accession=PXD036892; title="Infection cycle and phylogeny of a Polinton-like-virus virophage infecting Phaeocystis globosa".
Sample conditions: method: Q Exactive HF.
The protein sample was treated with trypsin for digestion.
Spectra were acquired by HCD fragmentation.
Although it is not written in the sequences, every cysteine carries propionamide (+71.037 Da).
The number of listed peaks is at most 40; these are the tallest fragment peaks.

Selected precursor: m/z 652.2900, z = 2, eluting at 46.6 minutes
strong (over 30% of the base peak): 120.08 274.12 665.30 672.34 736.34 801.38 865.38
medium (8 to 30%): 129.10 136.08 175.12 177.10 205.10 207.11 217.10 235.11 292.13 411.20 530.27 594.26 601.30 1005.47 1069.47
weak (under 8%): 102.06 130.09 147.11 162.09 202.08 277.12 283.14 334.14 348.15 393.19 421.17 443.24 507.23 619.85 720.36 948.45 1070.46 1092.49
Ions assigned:
Imm-E: 102.06
Imm-F: 120.08
y1: 175.12
internal GF-CO: 177.10
internal SN: 202.08
internal GF: 205.10
a2: 207.11
b2-H2O: 217.10
b2: 235.11
b3-H2O: 274.12
internal FE: 277.12
b3: 292.13
internal GFE: 334.14
internal FEA: 348.15
y3: 393.19
internal SGFE: 421.17
y4-CH4SO: 443.24
y4: 507.23
y5-CH4SO: 530.27
y5: 594.26
y6-CH4SO: 601.30
y6: 665.30
y7-CH4SO: 672.34
y7: 736.34
y8-CH4SO: 801.38
y8: 865.38
y9-CH4SO: 948.45
y10-CH4SO: 1005.47
y10: 1069.47
Best candidate: FSGFEAASNAM(ox)R
Confidence in the match: confident, 99%
Modified residues: oxidation on M11
Precursor mass error: -0.6 ppm
Intensity explained: 86%
Cleavages seen: 9 of 11
Residues the ladder does not order: F1-S2, A10-M11